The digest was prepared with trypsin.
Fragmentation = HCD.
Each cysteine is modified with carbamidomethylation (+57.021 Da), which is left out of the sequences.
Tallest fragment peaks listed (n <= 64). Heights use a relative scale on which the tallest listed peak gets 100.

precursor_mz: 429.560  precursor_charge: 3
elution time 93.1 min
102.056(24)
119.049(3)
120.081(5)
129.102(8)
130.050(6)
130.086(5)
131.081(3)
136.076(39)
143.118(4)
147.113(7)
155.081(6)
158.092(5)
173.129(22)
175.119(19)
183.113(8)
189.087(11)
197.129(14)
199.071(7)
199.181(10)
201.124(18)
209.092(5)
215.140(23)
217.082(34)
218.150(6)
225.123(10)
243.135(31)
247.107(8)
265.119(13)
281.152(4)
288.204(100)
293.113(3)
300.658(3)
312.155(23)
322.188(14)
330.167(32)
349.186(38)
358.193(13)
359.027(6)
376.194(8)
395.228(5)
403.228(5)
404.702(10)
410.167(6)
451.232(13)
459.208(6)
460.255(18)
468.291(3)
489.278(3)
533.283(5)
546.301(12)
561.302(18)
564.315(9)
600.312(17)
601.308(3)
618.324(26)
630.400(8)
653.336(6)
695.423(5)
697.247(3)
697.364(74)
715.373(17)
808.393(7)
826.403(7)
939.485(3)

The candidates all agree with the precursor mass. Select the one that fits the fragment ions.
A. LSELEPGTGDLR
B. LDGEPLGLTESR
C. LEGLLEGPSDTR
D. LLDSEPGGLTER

A, namely LSELEPGTGDLR. Matches among the b and y ions: 11 for A, 1 for B, 2 for C and 1 for D.

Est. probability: 99%
Fragment ions:
y1	175.12
y2	288.20
y3	403.23
y4	460.26
y5	561.30
y5++	281.15
y6	618.32
y7	715.37
y7++	358.19
b2	201.12
b3	330.17
y1-NH3	158.09
y6-H2O	600.31
y6-H2O++	300.66
y7-H2O	697.36
y7-H2O++	349.19
y8-H2O	826.40
y9-H2O	939.49
b2-H2O	183.11
b3-H2O	312.16
a2	173.13
internal PG	155.08
internal SE-CO	189.09
internal SE-H2O	199.07
internal EL-CO	215.14
internal SE	217.08
internal EL-H2O	225.12
internal EL	243.14
internal SELE	459.21
immonium E	102.06